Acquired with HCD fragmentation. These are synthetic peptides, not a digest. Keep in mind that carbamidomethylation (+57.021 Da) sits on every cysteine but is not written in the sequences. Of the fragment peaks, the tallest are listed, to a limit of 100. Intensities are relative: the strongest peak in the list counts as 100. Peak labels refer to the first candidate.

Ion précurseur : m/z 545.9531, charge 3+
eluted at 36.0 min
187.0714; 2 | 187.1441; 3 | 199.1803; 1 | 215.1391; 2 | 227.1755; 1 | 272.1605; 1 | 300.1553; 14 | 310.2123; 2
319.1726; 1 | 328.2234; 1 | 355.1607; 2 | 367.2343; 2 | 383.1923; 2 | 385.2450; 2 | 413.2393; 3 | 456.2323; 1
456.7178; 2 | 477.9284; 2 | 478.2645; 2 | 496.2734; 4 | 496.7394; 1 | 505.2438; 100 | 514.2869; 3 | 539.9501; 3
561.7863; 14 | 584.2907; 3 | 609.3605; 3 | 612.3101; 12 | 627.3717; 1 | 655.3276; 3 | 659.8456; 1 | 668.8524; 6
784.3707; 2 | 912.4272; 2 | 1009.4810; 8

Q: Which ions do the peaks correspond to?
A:
b2 187.0714
int(LT-CO) 187.1441
int(LL-CO) 199.1803
int(LT) 215.1391
int(LL) 227.1755
a3 272.1605
b3 300.1553
int(LLT-H2O) 310.2123
y3 319.1726
int(LLT) 328.2234
int(PGAE) 355.1607
a4 385.2450
b4 413.2393
y4 456.2323
y10 2+ 456.7178
b5-H2O 496.2734
y11 2+ 505.2438
b5 514.2869
prec-H2O 3+ 539.9501
y12 2+ 561.7863
y6 584.2907
b6-H2O 609.3605
y13 2+ 612.3101
b6 627.3717
y7 655.3276
y14-H2O 2+ 659.8456
y14 2+ 668.8524
y8 784.3707
y10 912.4272
y11 1009.4810

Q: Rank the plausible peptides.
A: {"ADLLTLPGAEAGAHGSR": 0.99}

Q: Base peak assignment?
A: Identity of m/z 505.2438: y11 2+ - the last 11 residues (PGAEAGAHGSR), charge 2+.

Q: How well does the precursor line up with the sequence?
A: The calculated value is m/z 545.9532, and the resulting error is -0.1 ppm.